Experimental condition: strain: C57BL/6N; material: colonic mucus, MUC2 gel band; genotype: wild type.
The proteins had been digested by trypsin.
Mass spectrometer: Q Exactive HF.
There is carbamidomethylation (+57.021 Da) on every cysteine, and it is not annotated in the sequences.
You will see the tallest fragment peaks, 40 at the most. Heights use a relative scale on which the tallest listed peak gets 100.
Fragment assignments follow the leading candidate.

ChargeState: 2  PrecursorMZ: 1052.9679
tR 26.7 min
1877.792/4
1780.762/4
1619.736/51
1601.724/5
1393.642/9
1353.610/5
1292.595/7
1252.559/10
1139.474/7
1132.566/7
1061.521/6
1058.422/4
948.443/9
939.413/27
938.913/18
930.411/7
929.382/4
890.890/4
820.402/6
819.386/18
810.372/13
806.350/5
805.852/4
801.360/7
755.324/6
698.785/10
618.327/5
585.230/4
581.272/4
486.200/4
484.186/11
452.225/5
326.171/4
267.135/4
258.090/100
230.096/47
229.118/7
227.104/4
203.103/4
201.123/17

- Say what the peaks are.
  267.14 is y2+, 618.33 is y5+, 948.44 is y9+, 1061.52 is y10+, 1132.57 is y11+, 1292.60 is y12+, 1393.64 is y13+, 1619.74 is y15+, 810.37 is y15++, 938.91 is y17++, 229.12 is b2+, 326.17 is b3+, 486.20 is b4+, 1601.72 is y15-H2O+, 801.36 is y15-H2O++, 1139.47 is b10-H2O+, 201.12 is a2+, 203.10 is int. TT, 227.10 is int. PE, 230.10 is int. PC-CO, 258.09 is int. PC, 484.19 is int. PCPE, 585.23 is int. PCPET, 939.41 is y17++ 13C

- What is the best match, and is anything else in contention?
  DLPCPETCALEGGSHITTF
Certainty: 0.99

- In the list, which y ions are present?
  y2, y5, y9, y10, y11, y12, y13, y15 and y17.

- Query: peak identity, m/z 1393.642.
  m/z: 1393.642 | Ion: y13+ | Description: the last 13 residues (TCALEGGSHITTF), charge 1+

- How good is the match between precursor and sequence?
  We calculate m/z 1052.9693, so the error is -1.4 ppm.